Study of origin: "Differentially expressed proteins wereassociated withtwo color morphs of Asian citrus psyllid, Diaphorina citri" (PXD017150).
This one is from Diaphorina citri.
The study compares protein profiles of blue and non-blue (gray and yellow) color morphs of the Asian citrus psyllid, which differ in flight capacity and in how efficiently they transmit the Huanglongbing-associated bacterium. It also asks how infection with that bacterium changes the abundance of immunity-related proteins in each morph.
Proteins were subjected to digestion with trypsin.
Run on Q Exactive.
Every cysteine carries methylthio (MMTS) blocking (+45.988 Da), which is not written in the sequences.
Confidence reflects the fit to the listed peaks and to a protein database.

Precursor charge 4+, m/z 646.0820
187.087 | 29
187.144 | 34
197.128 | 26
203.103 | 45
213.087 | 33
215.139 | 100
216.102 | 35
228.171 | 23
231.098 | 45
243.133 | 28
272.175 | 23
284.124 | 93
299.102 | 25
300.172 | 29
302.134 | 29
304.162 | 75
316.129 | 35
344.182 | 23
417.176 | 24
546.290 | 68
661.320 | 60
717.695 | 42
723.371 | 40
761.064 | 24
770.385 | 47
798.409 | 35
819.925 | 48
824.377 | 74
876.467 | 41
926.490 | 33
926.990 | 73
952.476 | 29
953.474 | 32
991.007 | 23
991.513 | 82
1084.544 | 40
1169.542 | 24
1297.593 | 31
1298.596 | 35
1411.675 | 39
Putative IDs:
* ATELWETIVKLETDKYDLEER (0.90)
Modifications: none
Calculated monoisotopic mass: 2580.2959 Da
Precursor error: +1.2 ppm
Explained intensity: 38%
Backbone bonds with an ion: 9 of 20
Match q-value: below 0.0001
Stretches of unproven order: A1-E3, L4-W5, T7-L11, E12-D14, L18-E19, E20-R21
Marked peaks: b(3)-H2O at 284.124, b(3) at 302.134, y(2) at 304.162, int TEL at 344.182, int WET at 417.176, y(4) at 546.290, y(5) at 661.320, y(6) at 824.377, y(15)++ at 926.490, y(7) at 952.476, y(7) 13C at 953.474, y(16)++ at 991.007, y(10) at 1297.593, y(10) 13C at 1298.596